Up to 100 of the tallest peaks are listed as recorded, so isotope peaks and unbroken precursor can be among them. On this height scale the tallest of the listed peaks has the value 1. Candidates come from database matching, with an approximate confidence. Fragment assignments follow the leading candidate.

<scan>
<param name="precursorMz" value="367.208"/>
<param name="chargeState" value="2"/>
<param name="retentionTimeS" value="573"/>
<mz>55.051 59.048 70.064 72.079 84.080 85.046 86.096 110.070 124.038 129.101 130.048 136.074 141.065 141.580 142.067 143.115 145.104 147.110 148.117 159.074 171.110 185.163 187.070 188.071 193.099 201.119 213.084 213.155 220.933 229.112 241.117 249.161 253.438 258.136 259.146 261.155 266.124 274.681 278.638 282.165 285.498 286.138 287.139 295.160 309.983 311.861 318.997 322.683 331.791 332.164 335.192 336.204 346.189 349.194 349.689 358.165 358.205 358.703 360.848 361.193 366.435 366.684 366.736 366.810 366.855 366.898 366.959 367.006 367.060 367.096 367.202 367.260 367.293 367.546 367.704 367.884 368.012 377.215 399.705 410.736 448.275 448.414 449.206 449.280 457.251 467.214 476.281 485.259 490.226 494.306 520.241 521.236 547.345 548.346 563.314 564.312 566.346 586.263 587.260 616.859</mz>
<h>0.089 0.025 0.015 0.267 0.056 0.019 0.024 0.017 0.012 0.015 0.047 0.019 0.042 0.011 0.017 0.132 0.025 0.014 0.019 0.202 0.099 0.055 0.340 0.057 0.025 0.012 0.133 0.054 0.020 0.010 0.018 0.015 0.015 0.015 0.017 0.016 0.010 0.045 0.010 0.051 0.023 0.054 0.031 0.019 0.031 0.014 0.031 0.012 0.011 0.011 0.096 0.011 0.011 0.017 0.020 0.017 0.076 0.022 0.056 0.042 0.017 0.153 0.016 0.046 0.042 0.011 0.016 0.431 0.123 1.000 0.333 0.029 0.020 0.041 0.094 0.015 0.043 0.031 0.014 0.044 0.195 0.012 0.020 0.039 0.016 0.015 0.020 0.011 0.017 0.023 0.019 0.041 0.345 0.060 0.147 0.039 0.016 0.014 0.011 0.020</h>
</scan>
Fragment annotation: y1 = 147.110, y3 = 335.192, y4 = 448.275, y5 = 547.345, b2 = 187.070, b3 = 286.138, y1-H2O = 129.101, a2 = 159.074, prec-H2O^2 = 358.205, immonium V = 72.079, immonium K-NH3 = 84.080, immonium L/I = 86.096, b2 13C = 188.071, y4 13C = 449.280, y5 13C = 548.346
Matches: {"GEVISTK": "90%"}
Modified residues: none; Formula: C31H56N8O12; Monoisotopic mass: 732.4018 Da; Share of listed intensity explained: 29%; Bond coverage: 4 of 6; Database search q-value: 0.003; Protein: 60S ribosomal protein L21-2 (L484_007317, W9RQ16); Residues whose order the peaks leave open: G1-E2, S5-T6

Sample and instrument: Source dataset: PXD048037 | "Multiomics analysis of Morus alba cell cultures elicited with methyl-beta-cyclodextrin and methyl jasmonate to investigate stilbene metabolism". The biological material was derived from Morus alba. Conditions of this sample: material: suspension culture cells; extract: total protein, phenol extraction, tryptic digest. Proteins were subjected to digestion with trypsin. Which instrument and fragmentation? 6550 iFunnel Q-TOF LC/MS and CID.